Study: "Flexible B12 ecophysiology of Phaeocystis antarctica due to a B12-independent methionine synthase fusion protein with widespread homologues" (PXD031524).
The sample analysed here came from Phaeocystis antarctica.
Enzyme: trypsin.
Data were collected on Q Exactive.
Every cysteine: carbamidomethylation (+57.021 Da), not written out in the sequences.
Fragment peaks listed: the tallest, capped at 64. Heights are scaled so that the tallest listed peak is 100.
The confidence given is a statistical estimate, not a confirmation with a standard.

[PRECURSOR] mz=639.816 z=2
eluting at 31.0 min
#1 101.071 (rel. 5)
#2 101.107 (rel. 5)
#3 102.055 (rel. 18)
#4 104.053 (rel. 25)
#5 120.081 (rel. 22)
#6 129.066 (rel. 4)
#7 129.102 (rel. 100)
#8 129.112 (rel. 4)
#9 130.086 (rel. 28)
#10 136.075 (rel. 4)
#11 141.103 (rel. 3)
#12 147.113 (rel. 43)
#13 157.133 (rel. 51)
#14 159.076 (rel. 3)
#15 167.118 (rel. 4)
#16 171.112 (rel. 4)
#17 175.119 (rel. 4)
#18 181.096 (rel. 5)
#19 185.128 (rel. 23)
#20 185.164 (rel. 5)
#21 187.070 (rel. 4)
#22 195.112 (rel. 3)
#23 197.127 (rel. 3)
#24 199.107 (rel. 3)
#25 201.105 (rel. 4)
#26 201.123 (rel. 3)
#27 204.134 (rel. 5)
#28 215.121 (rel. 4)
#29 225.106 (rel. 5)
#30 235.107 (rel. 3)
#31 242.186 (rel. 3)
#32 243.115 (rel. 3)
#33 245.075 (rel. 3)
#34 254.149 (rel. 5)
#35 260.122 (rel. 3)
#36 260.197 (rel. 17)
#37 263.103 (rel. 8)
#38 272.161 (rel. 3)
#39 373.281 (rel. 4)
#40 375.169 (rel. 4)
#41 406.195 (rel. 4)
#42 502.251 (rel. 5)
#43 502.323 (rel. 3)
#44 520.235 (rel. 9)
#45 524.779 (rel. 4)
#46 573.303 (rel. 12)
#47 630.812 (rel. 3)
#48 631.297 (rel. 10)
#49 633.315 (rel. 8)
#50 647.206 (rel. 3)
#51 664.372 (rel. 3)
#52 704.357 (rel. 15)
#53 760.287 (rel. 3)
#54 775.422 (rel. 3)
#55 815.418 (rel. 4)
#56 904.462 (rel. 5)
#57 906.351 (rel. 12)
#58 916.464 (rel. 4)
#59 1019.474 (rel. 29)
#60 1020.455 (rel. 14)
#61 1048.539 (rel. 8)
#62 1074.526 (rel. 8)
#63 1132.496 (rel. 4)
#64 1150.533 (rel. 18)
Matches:
- KMDEGSEELLK (confidence 0.99)
Modifications: none
Monoisotopic mass: 1277.6173 Da
Intensity explained: 48%
Backbone bonds with an ion: 7 of 10
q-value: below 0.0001
From protein: ATP synthase subunit alpha (atpA, G9FIC2)
Location: 481-491
Neutral mass: 1277.617 Da
Order not fixed by the main ion series: M2-D3, G5-E7
What each peak is:
101.107 → a1
102.055 → immonium E
104.053 → immonium M
129.102 → y1-H2O
130.086 → y1-NH3
147.113 → y1
242.186 → y2-H2O
243.115 → b2-NH3
260.197 → y2
373.281 → y3
375.169 → b3
502.323 → y4
630.812 → precursor-H2O(2+)
631.297 → precursor-NH3(2+)
760.287 → b7-NH3
775.422 → y7
904.462 → y8
906.351 → b8
1150.533 → y10